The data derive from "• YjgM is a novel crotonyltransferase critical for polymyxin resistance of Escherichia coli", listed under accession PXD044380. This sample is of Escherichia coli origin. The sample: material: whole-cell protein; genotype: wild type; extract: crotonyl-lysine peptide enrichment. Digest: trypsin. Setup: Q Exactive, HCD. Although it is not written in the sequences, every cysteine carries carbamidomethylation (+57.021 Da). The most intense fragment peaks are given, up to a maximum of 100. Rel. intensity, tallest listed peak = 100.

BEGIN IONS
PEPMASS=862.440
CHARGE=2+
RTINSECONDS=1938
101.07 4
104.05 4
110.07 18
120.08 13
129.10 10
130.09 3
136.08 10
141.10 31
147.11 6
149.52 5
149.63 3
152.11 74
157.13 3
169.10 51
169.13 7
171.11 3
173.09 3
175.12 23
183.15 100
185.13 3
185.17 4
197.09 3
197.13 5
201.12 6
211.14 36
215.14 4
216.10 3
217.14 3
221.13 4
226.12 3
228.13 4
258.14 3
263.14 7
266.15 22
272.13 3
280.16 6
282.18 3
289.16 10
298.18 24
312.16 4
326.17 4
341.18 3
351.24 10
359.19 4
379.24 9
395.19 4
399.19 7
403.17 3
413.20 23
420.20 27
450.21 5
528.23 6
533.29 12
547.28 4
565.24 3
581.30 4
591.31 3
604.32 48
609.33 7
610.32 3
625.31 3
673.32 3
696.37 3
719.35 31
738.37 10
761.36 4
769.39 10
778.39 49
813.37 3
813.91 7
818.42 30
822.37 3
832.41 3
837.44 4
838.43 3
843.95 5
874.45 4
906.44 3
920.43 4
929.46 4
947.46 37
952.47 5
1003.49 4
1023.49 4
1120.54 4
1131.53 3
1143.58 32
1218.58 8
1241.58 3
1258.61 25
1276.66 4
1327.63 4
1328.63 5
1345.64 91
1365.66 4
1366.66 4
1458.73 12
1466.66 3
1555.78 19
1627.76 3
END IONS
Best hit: PAPISDK[Crotonyl]EVDAIMNR
Certainty: good, 90%
Other contenders: -
Formula: C74H122N20O25S; Intensity explained: 74%; Bonds covered: 14 of 14; Neutral mass: 1722.865 Da
Peak assignments: immonium M at 104.05, a2 at 141.10, int AI-CO at 157.13, b2 at 169.10, y1 at 175.12, int PI-CO at 183.15, int AI at 185.13, int IS at 201.12, int PI at 211.14, b3 at 266.15, y2-NH3 at 272.13, int PIS-H2O at 280.16, int API at 282.18, y2 at 289.16, int PIS at 298.18, int DK[Crotonyl] at 312.16, int K[Crotonyl]E at 326.17, a4 at 351.24, b4 at 379.24, int SDK[Crotonyl] at 399.19, y3-NH3 at 403.17, int PISD at 413.20, y3 at 420.20, int SDK[Crotonyl]E at 528.23, y4 at 533.29, b6 at 581.30, y5 at 604.32, int PISDK[Crotonyl] at 609.33, y11++ at 673.32, y6 at 719.35, int PISDK[Crotonyl]E at 738.37, y13-H2O++ at 769.39, y13++ at 778.39, y14++ at 813.91, y7 at 818.42, y8-H2O at 929.46, y8 at 947.46, b10 at 1120.54, y9 at 1143.58, y10-NH3 at 1241.58, y10 at 1258.61, y11-H2O at 1327.63, y11-H2O M+1 at 1328.63, y11 at 1345.64, y12 at 1458.73, y13 at 1555.78